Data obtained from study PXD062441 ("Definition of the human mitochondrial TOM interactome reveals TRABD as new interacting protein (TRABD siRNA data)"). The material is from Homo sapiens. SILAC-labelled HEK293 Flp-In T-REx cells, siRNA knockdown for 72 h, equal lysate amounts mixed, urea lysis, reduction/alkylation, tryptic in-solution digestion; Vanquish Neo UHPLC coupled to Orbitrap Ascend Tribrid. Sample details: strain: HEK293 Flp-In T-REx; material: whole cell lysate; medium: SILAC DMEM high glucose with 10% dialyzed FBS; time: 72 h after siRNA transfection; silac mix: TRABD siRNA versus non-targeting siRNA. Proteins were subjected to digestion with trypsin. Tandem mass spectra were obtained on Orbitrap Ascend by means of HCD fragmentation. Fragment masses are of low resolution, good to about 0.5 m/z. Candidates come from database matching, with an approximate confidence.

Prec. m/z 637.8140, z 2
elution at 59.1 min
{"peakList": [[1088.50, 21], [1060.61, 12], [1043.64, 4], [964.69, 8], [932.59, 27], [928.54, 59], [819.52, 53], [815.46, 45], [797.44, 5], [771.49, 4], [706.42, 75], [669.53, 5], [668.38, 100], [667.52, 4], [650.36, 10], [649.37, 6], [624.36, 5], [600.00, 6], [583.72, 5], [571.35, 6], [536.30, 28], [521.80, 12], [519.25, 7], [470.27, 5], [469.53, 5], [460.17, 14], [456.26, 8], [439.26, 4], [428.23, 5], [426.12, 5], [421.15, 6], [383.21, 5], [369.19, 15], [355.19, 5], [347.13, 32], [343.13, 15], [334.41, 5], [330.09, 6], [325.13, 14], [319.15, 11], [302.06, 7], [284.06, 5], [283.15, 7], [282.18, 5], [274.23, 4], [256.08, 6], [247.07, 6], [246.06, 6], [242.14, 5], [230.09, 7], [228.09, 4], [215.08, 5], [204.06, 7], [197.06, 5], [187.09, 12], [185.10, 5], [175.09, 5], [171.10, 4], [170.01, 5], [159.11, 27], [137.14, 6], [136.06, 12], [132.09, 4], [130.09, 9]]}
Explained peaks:
668.38 → y6
928.54 → y8
815.46 → y7
347.13 → b2
1088.50 → y9
460.17 → b3
319.15 → a2
650.36 → y6-18
571.35 → y5
669.53 → y6 iso1
185.10 → y1
470.27 → y4
282.18 → y2
383.21 → y3
797.44 → y7-18
First choice: WC(+57.02)LFPTSTPR(+10.01) - near certain, 99%
Mods: carbamidomethylation on C2 and a heavy SILAC label on R10
Chemical formula: C52[13C]6H85N11[15N]4O15S
Monoisotopic mass: 1273.6153 Da
Precursor error: -1.5 ppm
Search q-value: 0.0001
Source protein: Bifunctional arginine demethylase and lysyl-hydroxylase JMJD6 (JMJD6, Q6NYC1)
Taxon: Homo sapiens
Precursor neutral mass: 1273.613 Da
Residues the ladder does not order: none